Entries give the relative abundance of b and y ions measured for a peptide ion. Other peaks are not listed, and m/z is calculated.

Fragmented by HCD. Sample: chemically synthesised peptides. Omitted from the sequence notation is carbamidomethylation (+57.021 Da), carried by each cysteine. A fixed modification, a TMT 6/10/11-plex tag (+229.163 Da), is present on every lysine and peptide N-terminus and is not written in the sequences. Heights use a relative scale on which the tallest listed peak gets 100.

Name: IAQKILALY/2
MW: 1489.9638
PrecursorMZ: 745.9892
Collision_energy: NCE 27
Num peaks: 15
295.165 2 y2
343.254 8 b1
414.291 3 b2
450.308 4 b4^2+
506.850 14 b5^2+
542.350 2 b3
563.392 39 b6^2+
598.910 71 b7^2+
655.452 100 b8^2+
949.628 3 y6
1012.692 2 b5
1077.687 3 y7
1125.776 1 b6
1148.724 12 y8
1196.813 2 b7

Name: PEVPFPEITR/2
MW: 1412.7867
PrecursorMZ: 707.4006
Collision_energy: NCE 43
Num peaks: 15
175.119 49 y1
276.167 10 y2
327.223 1 b1
389.251 26 y3
456.266 100 b2
518.293 1 y4
555.334 59 b3
615.346 14 y5
652.387 7 b4
762.414 3 y6
799.455 25 b5
859.467 28 y7
958.536 17 y8
1025.551 7 b7
1087.578 3 y9

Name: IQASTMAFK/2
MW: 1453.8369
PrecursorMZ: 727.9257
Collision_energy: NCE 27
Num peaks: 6
343.254 100 b1
376.276 50 y1
471.313 50 b2
913.501 50 y6
984.539 50 y7
1112.597 100 y8

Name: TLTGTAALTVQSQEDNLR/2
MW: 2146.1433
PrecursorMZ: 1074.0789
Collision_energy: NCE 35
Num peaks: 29
175.119 37 y1
288.203 10 y2
331.218 78 b1
402.246 100 y3
444.302 49 b2
517.273 22 y4
545.350 34 b3
602.371 22 b4
646.315 7 y5
703.419 37 b5
774.456 46 b6
845.493 56 b7
861.406 20 y7
958.577 41 b8
989.465 20 y8
1059.625 29 b9
1088.533 20 y9
1158.693 10 b10
1189.581 41 y10
1286.752 12 b11
1302.665 24 y11
1373.702 32 y12
1444.739 29 y13
1545.787 15 y14
1602.808 34 y15
1703.856 34 y16
1745.912 7 b15
1816.940 22 y17
1973.039 7 b17

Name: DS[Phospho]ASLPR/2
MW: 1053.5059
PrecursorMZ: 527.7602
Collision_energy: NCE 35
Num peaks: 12
175.119 42 y1
272.172 100 y2
345.197 53 b1
385.256 22 y3
472.288 20 y4
512.195 16 b2
543.325 51 y5
583.233 4 b3
670.265 8 b4
710.323 6 y6
783.349 6 b5
880.401 1 b6

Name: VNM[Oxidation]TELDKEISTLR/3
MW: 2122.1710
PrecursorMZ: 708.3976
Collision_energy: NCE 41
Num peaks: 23
175.119 100 y1
288.203 13 y2
329.239 57 b1
389.251 9 y3
443.282 35 b2
476.283 17 y4
538.337 79 y7^2+
589.367 28 y5
595.851 6 y8^2+
652.393 14 y9^2+
691.365 3 b4
703.392 5 b8^2+
716.914 45 y10^2+
718.409 10 y6
767.438 9 y11^2+
820.407 3 b5
824.455 2 b10^2+
1048.518 2 b7
1075.667 6 y7
1190.694 3 y8
1303.778 2 y9
1432.821 2 y10
1533.869 2 y11

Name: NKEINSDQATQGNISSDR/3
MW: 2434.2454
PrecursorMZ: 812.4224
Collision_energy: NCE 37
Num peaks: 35
175.119 47 y1
290.146 3 y2
344.213 7 b1
351.239 5 b2^2+
377.178 6 y3
415.760 48 b3^2+
464.210 17 y4
472.302 21 b4^2+
529.324 25 b5^2+
572.840 9 b6^2+
577.294 6 y5
630.353 100 b7^2+
691.337 5 y6
694.383 40 b8^2+
701.471 2 b2
729.901 23 b9^2+
748.358 25 y7
780.425 10 b10^2+
830.514 4 b3
844.454 4 b11^2+
872.965 3 b12^2+
876.417 11 y8
929.987 5 b13^2+
943.598 2 b4
977.465 15 y9
986.529 1 b14^2+
1048.502 10 y10
1057.641 2 b5
1131.074 5 b17^2+
1176.560 12 y11
1259.700 4 b7
1291.587 2 y12
1378.619 2 y13
1387.758 1 b8
1492.662 2 y14

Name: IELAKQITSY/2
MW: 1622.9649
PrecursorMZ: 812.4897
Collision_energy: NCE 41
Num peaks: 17
182.081 5 y1
269.113 6 y2
343.254 47 b1
472.297 100 b2
507.342 48 b5^2+
571.371 89 b6^2+
585.381 56 b3
627.913 23 b7^2+
656.418 55 b4
678.437 10 b8^2+
721.953 3 b9^2+
968.561 11 y6
1013.676 4 b5
1039.599 8 y7
1141.734 3 b6
1152.683 5 y8
1281.725 8 y9

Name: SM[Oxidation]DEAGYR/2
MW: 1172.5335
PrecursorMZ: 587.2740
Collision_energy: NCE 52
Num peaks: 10
175.119 100 y1
317.202 33 b1
338.182 12 y2
395.204 12 y3
464.238 12 b2
466.241 61 y4
579.265 11 b3
595.283 61 y5
708.307 6 b4
710.310 14 y6

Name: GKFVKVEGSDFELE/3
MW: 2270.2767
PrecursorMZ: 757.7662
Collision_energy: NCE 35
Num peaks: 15
148.060 41 y1
261.145 49 y2
322.728 5 b2^2+
396.263 5 b3^2+
445.797 5 b4^2+
624.426 18 b5^2+
673.960 13 b6^2+
738.481 23 b7^2+
766.992 8 b8^2+
810.508 8 b9^2+
868.021 100 b10^2+
890.586 3 b4
941.556 36 b11^2+
1006.077 87 b12^2+
1062.619 5 b13^2+

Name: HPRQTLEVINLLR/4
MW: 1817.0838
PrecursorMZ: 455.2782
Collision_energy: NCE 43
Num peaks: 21
175.119 54 y1
184.118 5 b1^2+
201.147 3 y3^2+
250.152 2 b4^3+
283.835 4 b5^3+
288.203 25 y2
310.695 12 b3^2+
367.229 29 b1
374.724 7 b4^2+
401.287 20 y3
425.248 32 b5^2+
473.275 2 b10^3+
481.790 25 b6^2+
515.330 63 y4
546.312 100 b7^2+
595.846 6 b8^2+
628.414 12 y5
727.482 2 y6
849.489 1 b5
962.573 2 b6
1091.616 6 b7